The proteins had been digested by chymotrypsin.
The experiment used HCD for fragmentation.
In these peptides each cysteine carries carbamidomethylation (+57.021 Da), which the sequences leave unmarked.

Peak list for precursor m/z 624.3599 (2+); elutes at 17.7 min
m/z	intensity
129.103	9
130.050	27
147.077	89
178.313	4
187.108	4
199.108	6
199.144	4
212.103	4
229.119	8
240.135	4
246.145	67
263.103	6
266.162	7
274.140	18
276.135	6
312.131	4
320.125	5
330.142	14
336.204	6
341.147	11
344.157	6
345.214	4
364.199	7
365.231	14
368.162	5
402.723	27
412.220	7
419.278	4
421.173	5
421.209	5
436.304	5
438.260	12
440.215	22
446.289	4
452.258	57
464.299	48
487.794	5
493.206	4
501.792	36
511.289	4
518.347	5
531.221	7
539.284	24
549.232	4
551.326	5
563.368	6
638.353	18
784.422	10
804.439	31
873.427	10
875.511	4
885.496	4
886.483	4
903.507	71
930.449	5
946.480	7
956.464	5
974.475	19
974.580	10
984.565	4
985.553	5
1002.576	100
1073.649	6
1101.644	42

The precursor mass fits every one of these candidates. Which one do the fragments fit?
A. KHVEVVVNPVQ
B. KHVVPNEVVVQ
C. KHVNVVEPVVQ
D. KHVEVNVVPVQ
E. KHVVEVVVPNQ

Answer: B
Count of matched b and y ions: 8 for A, 15 for B, 11 for C, 8 for D and 7 for E.

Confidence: firm, 99%
Marked peaks: y1 +Q 147.077 | y2 +V 246.145 | y3 +V 345.214 | y7 784.422 | b2 +KH 266.162 | b3 +V 365.231 | b4 +V 464.299 | b7 +PNE 804.439 | b7(2+) 402.723 | b8 +V 903.507 | b8(2+) 452.258 | b9 +V 1002.576 | b9(2+) 501.792 | b10 +V 1101.644 | b10(2+) 551.326 | y1-17 130.050 | y2-17 229.119 | b4-18 446.289 | b8-18 885.496 | b8-17 886.483 | b9-18 984.565 | b9-17 985.553 | a4 436.304 | a8 875.511 | a9 974.580 | a10 1073.649 | internal-VV 199.144 | internal-PN 212.103 | internal-HVV 336.204 | internal-PNE 341.147 | internal-VPNE 440.215 | internal-PNEVV 539.284 | internal-PNEVVV 638.353